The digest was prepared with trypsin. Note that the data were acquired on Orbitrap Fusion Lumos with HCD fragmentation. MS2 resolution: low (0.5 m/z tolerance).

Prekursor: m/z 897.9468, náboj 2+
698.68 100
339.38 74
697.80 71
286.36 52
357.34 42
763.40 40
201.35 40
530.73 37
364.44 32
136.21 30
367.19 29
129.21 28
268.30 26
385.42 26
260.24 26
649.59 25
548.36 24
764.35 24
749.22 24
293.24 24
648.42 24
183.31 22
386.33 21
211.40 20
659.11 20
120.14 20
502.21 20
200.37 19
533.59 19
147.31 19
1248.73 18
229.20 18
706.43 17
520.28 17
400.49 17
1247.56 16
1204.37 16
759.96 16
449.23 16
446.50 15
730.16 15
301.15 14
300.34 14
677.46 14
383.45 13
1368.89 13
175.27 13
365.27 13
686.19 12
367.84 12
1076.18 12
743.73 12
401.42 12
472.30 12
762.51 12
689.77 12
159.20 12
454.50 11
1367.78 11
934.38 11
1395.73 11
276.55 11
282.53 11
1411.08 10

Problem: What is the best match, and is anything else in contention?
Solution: EVGVYEALK[+43.0058]DDSWLK [90%]

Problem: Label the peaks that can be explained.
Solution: y1-H2O at 129.21 | immonium Y at 136.21 | y1 at 147.31 | immonium W at 159.20 | a2 at 201.35 | b2 at 229.20 | y2 at 260.24 | b3-H2O at 268.30 | b3 at 286.36 | a4 at 357.34 | b4-H2O at 367.19 | b4 at 385.42 | a5 at 520.28 | b5 at 548.36 | y5 at 648.42 | b6 at 677.46 | y6 at 763.40 | y6 isotope at 764.35 | y10 at 1247.56

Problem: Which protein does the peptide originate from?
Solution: Malate dehydrogenase, cytoplasmic (Mdh1, P14152), residues 206 to 220.

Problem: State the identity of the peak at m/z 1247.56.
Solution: It is y10 at m/z 1247.56: the last 10 residues (EALKDDSWLK), charge 1+.

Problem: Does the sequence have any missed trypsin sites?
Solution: Count: 0.

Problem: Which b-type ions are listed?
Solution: b2, b3, b4, b5 and b6.